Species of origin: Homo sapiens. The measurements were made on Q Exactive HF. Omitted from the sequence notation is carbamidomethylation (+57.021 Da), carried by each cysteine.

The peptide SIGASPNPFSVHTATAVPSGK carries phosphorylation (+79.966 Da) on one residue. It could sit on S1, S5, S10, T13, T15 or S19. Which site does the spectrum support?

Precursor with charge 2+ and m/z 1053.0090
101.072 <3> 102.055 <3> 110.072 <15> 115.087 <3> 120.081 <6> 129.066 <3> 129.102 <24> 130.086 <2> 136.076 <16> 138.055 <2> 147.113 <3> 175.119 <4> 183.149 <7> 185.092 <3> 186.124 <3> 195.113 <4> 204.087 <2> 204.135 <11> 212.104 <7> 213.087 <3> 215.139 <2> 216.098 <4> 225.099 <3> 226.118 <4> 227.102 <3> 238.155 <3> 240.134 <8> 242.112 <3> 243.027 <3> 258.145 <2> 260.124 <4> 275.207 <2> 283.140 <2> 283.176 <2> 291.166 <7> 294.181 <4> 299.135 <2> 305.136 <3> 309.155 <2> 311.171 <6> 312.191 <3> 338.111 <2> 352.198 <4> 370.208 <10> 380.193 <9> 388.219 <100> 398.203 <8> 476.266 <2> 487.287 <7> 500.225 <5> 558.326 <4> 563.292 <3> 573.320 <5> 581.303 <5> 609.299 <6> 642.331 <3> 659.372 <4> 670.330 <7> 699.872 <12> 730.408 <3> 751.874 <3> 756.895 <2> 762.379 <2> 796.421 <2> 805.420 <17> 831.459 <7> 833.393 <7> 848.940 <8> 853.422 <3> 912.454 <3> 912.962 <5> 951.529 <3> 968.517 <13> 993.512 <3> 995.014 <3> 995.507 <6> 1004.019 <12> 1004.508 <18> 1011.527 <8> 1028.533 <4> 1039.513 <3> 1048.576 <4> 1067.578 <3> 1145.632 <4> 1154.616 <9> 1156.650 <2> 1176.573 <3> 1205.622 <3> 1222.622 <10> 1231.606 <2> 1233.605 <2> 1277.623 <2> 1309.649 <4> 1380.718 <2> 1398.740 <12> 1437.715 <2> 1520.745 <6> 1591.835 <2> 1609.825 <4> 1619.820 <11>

The residue carrying it is S1: S(+79.97)IGASPNPFSVHTATAVPSGK. Checked against b3 at 338.111, y17^2+ at 848.940 and y19^2+ at 912.962: S1 fits, no fit for S5. For y14^2+ at 699.872, y16^2+ at 805.420 and y14 at 1398.740, S1 gives a match and placement on S10 gives none. The signal assigned to y14^2+ at 699.872, y16^2+ at 805.420 and y10 at 968.517 is compatible with S1 and not with T13.

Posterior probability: 98%
Ions assigned:
  147.113 y1
  204.135 y2
  291.166 y3
  388.219 y4
  487.287 y5
  558.326 y6
  659.372 y7
  730.408 y8
  831.459 y9
  968.517 y10
  1067.578 y11
  1154.616 y12
  1398.740 y14
  699.872 y14^2+
  756.895 y15^2+
  1609.825 y16
  805.420 y16^2+
  848.940 y17^2+
  912.962 y19^2+
  338.111 b3
  129.102 y1-18
  130.086 y1-17
  186.124 y2-18
  370.208 y4-18
  1380.718 y14-18
  1591.835 y16-18
  796.421 y16-18^2+
  240.134 b3-98
  311.171 b4-98
  398.203 b5-98
  609.299 b7-98
  853.422 b9-98
  1039.513 b11-98
  1176.573 b12-98
  1277.623 b13-98
  1520.745 b16-98
  1619.820 b17-98
  1004.019 p-98^2+
  101.072 int. GA-28
  129.066 int. GA
  185.092 int. SP
  212.104 int. PN
  216.098 int. GAS
  242.112 int. PSG
  299.135 int. SPN
  309.155 int. PNP
  642.331 int. PNPFSV
  110.072 immonium H
  120.081 immonium F
  1004.508 p-98^2+ iso1